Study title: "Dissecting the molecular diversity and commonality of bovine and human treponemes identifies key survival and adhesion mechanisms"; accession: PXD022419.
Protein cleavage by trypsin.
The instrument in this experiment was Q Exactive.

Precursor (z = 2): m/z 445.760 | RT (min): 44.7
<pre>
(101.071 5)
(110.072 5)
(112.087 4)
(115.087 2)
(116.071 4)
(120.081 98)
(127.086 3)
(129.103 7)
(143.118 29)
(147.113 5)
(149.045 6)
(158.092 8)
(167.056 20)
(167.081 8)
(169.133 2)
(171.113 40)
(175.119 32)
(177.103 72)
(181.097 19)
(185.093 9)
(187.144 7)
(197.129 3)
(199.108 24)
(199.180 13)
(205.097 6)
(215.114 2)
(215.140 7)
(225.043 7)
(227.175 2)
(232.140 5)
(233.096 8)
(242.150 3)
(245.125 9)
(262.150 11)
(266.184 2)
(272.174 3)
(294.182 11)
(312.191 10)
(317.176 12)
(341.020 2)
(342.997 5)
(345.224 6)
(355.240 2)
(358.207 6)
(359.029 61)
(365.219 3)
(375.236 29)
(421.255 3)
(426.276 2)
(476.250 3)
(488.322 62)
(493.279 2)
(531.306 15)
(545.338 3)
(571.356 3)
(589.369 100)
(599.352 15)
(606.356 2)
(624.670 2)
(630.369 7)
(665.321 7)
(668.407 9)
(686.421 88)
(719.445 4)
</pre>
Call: GFPTILSR
Probability correct: 0.99
Not ruled out: nothing close
Mods: none; Chemical formula: C41H67N11O11; Calculated mass: 889.5022 Da; Explained intensity: 70%; Cleavages seen: 6 of 7; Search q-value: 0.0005; Protein: Electron transfer flavoprotein-quinoneoxidoreductase ydiS (TPE_1241, S6A3N8); Neutral mass: 889.505 Da; Order not fixed by the main ion series: G1-F2
Peak assignments:
<pre>
(101.071 5) unassigned
(110.072 5) unassigned
(112.087 4) imm. R-NH3
(115.087 2) unassigned
(116.071 4) unassigned
(120.081 98) imm. F
(127.086 3) unassigned
(129.103 7) unassigned
(143.118 29) unassigned
(147.113 5) unassigned
(149.045 6) unassigned
(158.092 8) y1-NH3
(167.056 20) unassigned
(167.081 8) unassigned
(169.133 2) unassigned
(171.113 40) PT-CO internal
(175.119 32) y1
(177.103 72) a2
(181.097 19) PT-H2O internal
(185.093 9) unassigned
(187.144 7) TI-CO internal
(197.129 3) TI-H2O internal
(199.108 24) PT internal
(199.180 13) IL-CO internal
(205.097 6) b2
(215.114 2) unassigned
(215.140 7) TI internal
(225.043 7) unassigned
(227.175 2) IL internal
(232.140 5) unassigned
(233.096 8) unassigned
(242.150 3) unassigned
(245.125 9) y2-NH3
(262.150 11) y2
(266.184 2) unassigned
(272.174 3) unassigned
(294.182 11) PTI-H2O internal
(312.191 10) PTI internal
(317.176 12) unassigned
(341.020 2) unassigned
(342.997 5) unassigned
(345.224 6) unassigned
(355.240 2) unassigned
(358.207 6) y3-NH3
(359.029 61) unassigned
(365.219 3) unassigned
(375.236 29) y3
(421.255 3) unassigned
(426.276 2) unassigned
(476.250 3) unassigned
(488.322 62) y4
(493.279 2) unassigned
(531.306 15) unassigned
(545.338 3) unassigned
(571.356 3) y5-H2O
(589.369 100) y5
(599.352 15) unassigned
(606.356 2) unassigned
(624.670 2) unassigned
(630.369 7) unassigned
(665.321 7) unassigned
(668.407 9) y6-H2O
(686.421 88) y6
(719.445 4) unassigned
</pre>